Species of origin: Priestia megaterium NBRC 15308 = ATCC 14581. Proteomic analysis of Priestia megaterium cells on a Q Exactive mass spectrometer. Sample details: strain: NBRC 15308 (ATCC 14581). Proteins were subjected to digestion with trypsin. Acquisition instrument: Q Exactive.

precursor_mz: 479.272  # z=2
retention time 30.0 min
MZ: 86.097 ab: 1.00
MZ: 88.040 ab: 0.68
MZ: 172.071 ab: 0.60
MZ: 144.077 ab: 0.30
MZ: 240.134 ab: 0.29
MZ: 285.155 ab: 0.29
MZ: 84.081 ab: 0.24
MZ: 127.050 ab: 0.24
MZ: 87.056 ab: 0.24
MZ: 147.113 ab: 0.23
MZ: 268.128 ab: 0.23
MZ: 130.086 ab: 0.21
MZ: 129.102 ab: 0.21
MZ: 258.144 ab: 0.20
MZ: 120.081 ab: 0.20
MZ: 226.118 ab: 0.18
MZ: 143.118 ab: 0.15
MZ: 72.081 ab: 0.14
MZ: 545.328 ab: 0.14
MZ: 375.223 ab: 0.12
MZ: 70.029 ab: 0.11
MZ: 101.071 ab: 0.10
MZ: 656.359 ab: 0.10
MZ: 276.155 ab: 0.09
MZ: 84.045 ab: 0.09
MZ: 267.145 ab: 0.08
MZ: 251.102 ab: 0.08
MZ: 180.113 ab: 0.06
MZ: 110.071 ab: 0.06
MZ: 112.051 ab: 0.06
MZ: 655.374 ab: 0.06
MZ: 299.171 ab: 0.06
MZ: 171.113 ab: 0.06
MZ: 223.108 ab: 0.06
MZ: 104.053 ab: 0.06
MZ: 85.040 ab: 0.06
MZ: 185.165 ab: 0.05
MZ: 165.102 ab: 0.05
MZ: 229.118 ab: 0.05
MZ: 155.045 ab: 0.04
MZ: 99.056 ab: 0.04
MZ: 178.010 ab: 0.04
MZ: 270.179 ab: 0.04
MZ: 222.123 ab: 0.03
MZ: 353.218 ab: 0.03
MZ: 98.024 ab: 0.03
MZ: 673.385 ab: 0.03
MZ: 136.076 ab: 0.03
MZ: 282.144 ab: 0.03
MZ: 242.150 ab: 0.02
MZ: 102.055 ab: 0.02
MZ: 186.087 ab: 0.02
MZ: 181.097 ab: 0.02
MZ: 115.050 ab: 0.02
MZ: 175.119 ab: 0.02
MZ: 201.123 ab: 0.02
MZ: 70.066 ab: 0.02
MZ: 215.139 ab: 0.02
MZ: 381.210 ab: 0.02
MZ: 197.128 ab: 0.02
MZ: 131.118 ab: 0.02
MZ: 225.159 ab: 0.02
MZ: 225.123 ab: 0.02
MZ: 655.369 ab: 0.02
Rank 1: NGLQGIVEK - very high, 99%
Modifications: none; Elemental formula: C41H72N12O14; Theoretical neutral mass: 956.5291 Da; Backbone bonds with an ion: 6 of 8; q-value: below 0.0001; Neutral mass: 956.529 Da; Residues the ladder does not order: N1-G2, G5-I6
Fragment assignments: imm(L/I) 86.097, b2 172.071, a2 144.077, b3 285.155, imm(K-NH3) 84.081, a1 87.056, y1 147.113, b3-NH3 268.128, y1-NH3 130.086, y1-H2O 129.102, y2-H2O 258.144, internal GL-CO 143.118, imm(V) 72.081, y5 545.328, y3 375.223, imm(Q) 101.071, y6-NH3 656.359, y2 276.155, imm(E-H2O) 84.045, b3-H2O 267.145, y6-H2O 655.374, internal GLQ 299.171, internal GL 171.113, internal VE 229.118, b2-NH3 155.045, internal GIV 270.179, y6 673.385, internal LQ 242.150, imm(E) 102.055, internal QG 186.087, internal VE-CO 201.123